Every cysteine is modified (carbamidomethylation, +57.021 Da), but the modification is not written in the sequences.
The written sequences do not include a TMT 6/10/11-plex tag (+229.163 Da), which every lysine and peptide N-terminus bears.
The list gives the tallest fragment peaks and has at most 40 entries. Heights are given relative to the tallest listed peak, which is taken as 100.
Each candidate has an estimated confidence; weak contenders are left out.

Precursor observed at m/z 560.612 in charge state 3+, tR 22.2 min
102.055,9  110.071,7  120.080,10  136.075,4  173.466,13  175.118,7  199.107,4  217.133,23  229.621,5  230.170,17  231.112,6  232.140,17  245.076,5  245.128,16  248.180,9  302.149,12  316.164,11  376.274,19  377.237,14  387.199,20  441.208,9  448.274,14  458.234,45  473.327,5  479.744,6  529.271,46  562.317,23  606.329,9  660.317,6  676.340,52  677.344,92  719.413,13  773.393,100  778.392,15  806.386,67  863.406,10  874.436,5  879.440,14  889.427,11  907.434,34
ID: FANDETPFAPEGR, probability 0.99
Modifications: only the fixed ones; Calculated mass: 1678.8154 Da; Bonds covered: 11 of 12; Source protein: Putative cap-binding protein (CTHT_0061970, G0SE05); Protein positions: 538-550; Order taken from the database: P10-E11
Fragment matches:
102.055,9(E immonium)  110.071,7(unknown)  120.080,10(F immonium)  136.075,4(unknown)  173.466,13(unknown)  175.118,7(y(1))  199.107,4(internal TP)  217.133,23(internal PF-CO)  229.621,5(y(4)++)  230.170,17(intact tag)  231.112,6(unknown)  232.140,17(y(2))  245.076,5(internal DE)  245.128,16(internal PF)  248.180,9(unknown)  302.149,12(unknown)  316.164,11(internal PFA)  376.274,19(unknown)  377.237,14(b(1))  387.199,20(y(7)++)  441.208,9(y(4)-NH3)  448.274,14(b(2))  458.234,45(y(4))  473.327,5(unknown)  479.744,6(unknown)  529.271,46(y(5))  562.317,23(b(3))  606.329,9(unknown)  660.317,6(b(4)-NH3)  676.340,52(y(6))  677.344,92(b(4))  719.413,13(unknown)  773.393,100(y(7))  778.392,15(a(5))  806.386,67(b(5))  863.406,10(unknown)  874.436,5(y(8))  879.440,14(a(6))  889.427,11(b(6)-H2O)  907.434,34(b(6))

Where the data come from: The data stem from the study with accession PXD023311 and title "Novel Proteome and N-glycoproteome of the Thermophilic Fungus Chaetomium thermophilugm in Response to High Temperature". This sample is of Thermochaetoides thermophila origin. Recorded for this sample: strain: CGMCC 3.17990; material: mycelium; medium: CCM medium; time: 3 days growth; temperature: 30, 50 and 55 °C mixed in one TMT set; fraction: 6. The proteins had been digested by trypsin. Fragmentation was carried out by HCD, with Q Exactive Plus as the instrument.